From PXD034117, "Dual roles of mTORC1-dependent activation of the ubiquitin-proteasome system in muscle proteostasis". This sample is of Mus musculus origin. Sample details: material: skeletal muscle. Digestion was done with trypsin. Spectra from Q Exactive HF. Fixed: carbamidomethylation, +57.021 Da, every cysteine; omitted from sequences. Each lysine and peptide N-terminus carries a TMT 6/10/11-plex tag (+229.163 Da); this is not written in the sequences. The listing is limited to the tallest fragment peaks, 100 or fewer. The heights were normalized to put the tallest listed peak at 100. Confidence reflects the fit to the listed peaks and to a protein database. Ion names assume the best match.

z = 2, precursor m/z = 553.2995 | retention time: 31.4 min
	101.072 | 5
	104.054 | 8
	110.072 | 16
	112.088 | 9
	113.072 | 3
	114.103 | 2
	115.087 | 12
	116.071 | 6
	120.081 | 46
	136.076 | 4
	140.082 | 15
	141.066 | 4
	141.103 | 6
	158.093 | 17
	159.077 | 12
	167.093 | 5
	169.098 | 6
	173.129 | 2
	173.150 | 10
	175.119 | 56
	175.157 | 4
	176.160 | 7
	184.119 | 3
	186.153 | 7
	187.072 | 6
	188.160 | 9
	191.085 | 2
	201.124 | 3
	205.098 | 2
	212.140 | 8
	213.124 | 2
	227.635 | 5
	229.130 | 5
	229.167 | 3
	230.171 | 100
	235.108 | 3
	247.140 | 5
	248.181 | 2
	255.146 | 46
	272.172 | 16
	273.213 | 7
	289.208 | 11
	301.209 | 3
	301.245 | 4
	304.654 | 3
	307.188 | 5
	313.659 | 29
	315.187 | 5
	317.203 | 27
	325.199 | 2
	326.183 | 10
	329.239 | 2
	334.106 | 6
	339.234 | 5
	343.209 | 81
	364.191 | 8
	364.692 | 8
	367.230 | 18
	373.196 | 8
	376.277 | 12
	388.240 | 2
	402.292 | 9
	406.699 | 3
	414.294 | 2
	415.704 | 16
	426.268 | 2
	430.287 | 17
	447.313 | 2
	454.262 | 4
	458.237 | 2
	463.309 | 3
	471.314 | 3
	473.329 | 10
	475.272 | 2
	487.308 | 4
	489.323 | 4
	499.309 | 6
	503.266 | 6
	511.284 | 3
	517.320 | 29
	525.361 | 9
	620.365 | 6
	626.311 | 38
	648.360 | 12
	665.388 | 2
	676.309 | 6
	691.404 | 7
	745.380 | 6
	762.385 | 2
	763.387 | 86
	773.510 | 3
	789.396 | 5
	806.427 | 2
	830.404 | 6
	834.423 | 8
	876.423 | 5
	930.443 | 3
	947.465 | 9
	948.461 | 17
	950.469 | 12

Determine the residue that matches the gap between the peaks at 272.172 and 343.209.
They sit 71.037 apart, and that matches alanine (A) (residue mass 71.037).

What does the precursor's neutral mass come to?
M = (m/z − 1.00728) × 2 = 1104.584 Da.

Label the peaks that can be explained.
y1 175.119
y2 272.172
y3 343.209
y4 458.237
y6 676.309
y7 789.396
b1 317.203
b2 430.287
b3 517.320
b4 648.360
b5 763.387
b6 834.423
y1-NH3 158.093
y2-NH3 255.146
y3-H2O 325.199
y3-NH3 326.183
b3-H2O 499.309
b5-H2O 745.380
a1 289.208
a2 402.292
a3 489.323
a4 620.365
a6 806.427
internal AP-CO 141.103
internal DA-CO 159.077
internal AP 169.098
internal LS-CO 173.129
internal DA 187.072
internal LS 201.124
internal SMD 334.106
immonium M 104.054
immonium R-NH3 112.088
tag ion 230.171

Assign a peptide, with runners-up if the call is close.
SLSMDAPR
P(correct): 99%
Next best: none

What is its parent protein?
Gamma-sarcoglycan (Sgcg, P82348), residues 200 to 207.

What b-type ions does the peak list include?
b1, b2, b3, b4, b5 and b6.

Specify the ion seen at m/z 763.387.
That peak, m/z 763.387, is b5: the first 5 residues (SLSMD), charge 1+.